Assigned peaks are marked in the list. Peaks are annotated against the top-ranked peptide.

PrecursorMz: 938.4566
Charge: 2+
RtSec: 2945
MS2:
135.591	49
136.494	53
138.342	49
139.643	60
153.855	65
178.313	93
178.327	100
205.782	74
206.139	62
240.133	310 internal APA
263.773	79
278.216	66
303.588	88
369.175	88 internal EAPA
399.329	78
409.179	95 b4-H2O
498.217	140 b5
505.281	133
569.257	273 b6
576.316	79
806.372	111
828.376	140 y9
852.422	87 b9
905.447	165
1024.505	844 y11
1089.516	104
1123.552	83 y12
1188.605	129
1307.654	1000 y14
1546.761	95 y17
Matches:
1. EEAPAAPSVPVGAGSEAHVT (90%)
Elemental formula: C80H126N22O30 | Calculated monoisotopic mass: 1874.9010 Da | Cleavages seen: 6 of 19 | Cleavage: one end was not made by the enzyme | Order taken from the database: E1-A3, P4-A5, P7-S8, P10-V11, G12-T20

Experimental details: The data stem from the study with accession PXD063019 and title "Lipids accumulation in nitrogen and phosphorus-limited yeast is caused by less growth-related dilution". The study covers Yarrowia lipolytica and Rhodotorula toruloides. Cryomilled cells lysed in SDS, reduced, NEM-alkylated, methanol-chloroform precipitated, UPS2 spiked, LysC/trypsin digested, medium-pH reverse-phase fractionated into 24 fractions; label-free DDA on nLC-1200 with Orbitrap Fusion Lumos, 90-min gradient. Experimental condition: strain: IFO0880; material: cells; method: label-free data-dependent acquisition, Orbitrap Fusion Lumos. Digestion of the proteins employed trypsin. The technique used to fragment the peptides was HCD.